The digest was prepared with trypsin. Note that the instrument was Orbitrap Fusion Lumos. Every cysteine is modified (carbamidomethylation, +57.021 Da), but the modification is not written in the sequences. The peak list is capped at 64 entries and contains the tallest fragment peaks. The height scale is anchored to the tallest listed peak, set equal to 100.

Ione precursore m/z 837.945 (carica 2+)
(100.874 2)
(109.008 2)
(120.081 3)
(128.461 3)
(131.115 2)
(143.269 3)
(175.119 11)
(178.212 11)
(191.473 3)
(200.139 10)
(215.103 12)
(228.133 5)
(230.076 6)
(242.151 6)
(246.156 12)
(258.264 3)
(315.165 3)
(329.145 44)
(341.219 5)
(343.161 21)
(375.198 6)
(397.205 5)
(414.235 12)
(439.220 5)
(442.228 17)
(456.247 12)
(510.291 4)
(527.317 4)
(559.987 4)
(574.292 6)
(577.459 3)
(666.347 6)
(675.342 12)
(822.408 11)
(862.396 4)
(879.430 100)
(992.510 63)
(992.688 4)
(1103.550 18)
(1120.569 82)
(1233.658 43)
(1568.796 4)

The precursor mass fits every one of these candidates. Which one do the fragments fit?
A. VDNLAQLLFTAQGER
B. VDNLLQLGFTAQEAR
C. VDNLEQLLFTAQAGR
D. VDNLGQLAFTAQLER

(B)

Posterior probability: 99%
Labelled peaks:
- 175.119: y1
- 246.156: y2
- 375.198: y3
- 574.292: y5
- 675.342: y6
- 822.408: y7
- 879.430: y8
- 992.510: y9
- 1120.569: y10
- 1233.658: y11
- 215.103: b2
- 329.145: b3
- 442.228: b4
- 862.396: y8-NH3
- 1103.550: y10-NH3
- 666.347: b6-NH3
- 414.235: a4
- 200.139: int(NL-CO)
- 228.133: int(NL)
- 230.076: int(DN)
- 242.151: int(LQ)
- 341.219: int(NLL)
- 343.161: int(DNL)
- 456.247: int(DNLL)
- 120.081: F immonium